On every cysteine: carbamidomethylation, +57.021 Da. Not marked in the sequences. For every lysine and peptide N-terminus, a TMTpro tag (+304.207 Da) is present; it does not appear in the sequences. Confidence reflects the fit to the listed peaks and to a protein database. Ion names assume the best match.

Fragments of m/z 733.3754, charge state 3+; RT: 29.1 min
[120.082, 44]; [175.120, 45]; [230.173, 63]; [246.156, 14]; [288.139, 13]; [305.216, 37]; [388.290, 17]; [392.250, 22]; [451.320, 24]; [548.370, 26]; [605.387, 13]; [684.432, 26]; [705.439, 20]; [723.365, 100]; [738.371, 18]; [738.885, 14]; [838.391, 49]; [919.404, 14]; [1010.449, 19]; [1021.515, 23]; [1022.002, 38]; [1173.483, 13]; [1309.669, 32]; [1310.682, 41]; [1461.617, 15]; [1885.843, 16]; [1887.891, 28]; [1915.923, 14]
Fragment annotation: 120.082 immonium F, 175.120 y1, 246.156 y2, 305.216 intact tag, 723.365 y6, 738.371 b8++, 838.391 y7, 1010.449 y9, 1173.483 y10, 1461.617 y13
Putative peptide: KGACYGDDACFVAR 99%
PTMs: only the fixed ones | Formula: C82[13C]14H150N22[15N]4O28S2 | Intensity explained: 44% | Backbone bonds with an ion: 7 of 13 | From protein: Protein phosphatase PTC7 homolog (Pptc7, Q6NVE9) | Precursor neutral mass: 2197.104 Da

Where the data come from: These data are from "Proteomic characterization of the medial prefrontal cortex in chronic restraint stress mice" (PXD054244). Biological source: Mus musculus. Experimental condition: material: medial prefrontal cortex. Protease used: trypsin. Spectra from Orbitrap Fusion Lumos.